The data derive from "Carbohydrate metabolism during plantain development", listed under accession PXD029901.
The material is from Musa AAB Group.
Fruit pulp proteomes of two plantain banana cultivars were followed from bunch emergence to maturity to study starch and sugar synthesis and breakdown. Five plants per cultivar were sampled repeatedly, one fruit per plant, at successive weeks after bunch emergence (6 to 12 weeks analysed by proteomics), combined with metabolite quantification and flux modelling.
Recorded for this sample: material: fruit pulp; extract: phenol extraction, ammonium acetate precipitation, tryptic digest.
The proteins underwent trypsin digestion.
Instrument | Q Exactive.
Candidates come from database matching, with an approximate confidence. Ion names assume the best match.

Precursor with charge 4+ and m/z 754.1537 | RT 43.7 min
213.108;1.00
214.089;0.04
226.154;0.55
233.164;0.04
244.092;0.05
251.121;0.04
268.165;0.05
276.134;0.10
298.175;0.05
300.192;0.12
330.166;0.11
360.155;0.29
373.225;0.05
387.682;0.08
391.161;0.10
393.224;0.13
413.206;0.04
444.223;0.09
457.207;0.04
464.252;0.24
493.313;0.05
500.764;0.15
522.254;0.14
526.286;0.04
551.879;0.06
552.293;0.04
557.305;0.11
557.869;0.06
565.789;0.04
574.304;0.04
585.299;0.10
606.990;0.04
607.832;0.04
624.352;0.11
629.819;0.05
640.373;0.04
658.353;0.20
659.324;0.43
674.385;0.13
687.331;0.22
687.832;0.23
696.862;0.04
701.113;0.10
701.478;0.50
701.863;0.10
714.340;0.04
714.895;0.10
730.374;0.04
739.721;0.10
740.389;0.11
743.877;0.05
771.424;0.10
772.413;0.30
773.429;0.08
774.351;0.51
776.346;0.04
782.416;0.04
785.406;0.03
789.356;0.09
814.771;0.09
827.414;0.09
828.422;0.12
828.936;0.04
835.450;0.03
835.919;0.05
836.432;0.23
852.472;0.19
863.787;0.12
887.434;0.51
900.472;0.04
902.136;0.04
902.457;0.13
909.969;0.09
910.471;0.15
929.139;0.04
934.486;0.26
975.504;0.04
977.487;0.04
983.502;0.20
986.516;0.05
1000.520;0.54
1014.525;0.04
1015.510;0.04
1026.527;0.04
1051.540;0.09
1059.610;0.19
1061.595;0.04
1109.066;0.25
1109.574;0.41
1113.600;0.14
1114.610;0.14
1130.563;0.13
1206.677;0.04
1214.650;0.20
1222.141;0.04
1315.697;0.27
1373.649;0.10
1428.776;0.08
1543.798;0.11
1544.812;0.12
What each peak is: {"393.224": "y3", "659.324": "y5", "330.166": "y5++", "774.351": "y6", "387.682": "y6++", "887.434": "y7", "444.223": "y7++", "1000.520": "y8", "500.764": "y8++", "1113.600": "y9", "557.305": "y9++", "1214.650": "y10", "607.832": "y10++", "1315.697": "y11", "658.353": "y11++", "1428.776": "y12", "714.895": "y12++", "1543.798": "y13", "772.413": "y13++", "836.432": "y14++", "909.969": "y15++", "606.990": "y15+++", "975.504": "y16++", "1109.066": "y19++", "739.721": "y19+++", "782.416": "y20+++", "814.771": "y21+++", "863.787": "y22+++", "902.136": "y23+++", "934.486": "y24+++", "701.113": "y24++++", "900.472": "b16++", "983.502": "y8-NH3", "1051.540": "y18-H2O++", "226.154": "int. PK", "244.092": "int. QD", "268.165": "int. PGI", "276.134": "int. FQ", "360.155": "int. PDF", "373.225": "int. FPK", "391.161": "int. FQD", "457.207": "int. PDFP", "493.313": "int. PKPGI", "585.299": "int. PDFPK", "624.352": "int. PKPGIM", "910.471": "y15++ 13C", "1109.574": "y19++ 13C", "1114.610": "y9 13C", "1544.812": "y13 13C"}
Match: VIPDFPKPGIMFQDITTLLLDHEAFR
Reliability: near certain
Precursor mass error: +2.5 ppm
Order not fixed by the main ion series: V1-I2, P8-I10, H22-E23, A24-R26